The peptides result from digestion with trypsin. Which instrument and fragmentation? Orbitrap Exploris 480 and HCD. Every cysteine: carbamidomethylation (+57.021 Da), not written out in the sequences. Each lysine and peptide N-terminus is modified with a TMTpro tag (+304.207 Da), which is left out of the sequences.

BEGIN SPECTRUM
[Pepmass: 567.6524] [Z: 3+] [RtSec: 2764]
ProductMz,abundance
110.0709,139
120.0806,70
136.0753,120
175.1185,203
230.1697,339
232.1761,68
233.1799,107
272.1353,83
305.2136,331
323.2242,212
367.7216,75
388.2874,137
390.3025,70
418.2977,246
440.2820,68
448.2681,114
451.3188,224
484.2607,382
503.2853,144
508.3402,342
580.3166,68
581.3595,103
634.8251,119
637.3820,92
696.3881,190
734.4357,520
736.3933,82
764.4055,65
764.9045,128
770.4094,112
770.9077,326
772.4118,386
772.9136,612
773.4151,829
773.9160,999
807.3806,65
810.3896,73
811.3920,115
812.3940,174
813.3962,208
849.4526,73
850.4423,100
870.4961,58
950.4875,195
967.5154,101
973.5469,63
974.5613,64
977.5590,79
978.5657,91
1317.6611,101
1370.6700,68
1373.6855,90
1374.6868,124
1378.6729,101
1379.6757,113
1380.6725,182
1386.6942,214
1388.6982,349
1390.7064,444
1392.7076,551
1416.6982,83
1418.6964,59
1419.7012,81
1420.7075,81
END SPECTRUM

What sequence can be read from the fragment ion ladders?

Given a precursor m/z of 567.6524 and a charge of 3+, the neutral mass equals 1699.935 Da.

Start at 19.018 (water plus a proton) and follow the y series from the C-terminus:
y1 451.3188: +432.3010 = K(+304.21)
y2 508.3402: +57.0214 = G
y3 637.3820: +129.0418 = E
y4 734.4357: +97.0537 = P
From the last y ion up to MH+: 966.51 = an unassigned stretch

b series from the N-terminal end, starting value H+ (1.007):
b1 418.2977: +417.2904 = L/I with the terminal +304.21
b2 581.3595: +163.0618 = Y
b3 696.3881: +115.0286 = D
b5 967.5154: +271.1273 = tentatively D + R, order unknown

Partial sequence: LYD{271.1273}PEGK. Leu and Ile weigh the same, so both are written L.

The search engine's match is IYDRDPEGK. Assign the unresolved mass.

271.1273: RD, 271.128 by calculation
The peptide's calculated mass is 1699.939 Da.

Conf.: confident, 99%
Fragment annotation:
136.08	immonium Y
305.21	cleaved tag
367.72	y(4)++
390.30	a(1)+
418.30	b(1)+
451.32	y(1)+
484.26	b(5)++
503.29	y(6)++
508.34	y(2)+
581.36	b(2)+
637.38	y(3)+
696.39	b(3)+
734.44	y(4)+
950.49	b(5)-NH3+
967.52	b(5)+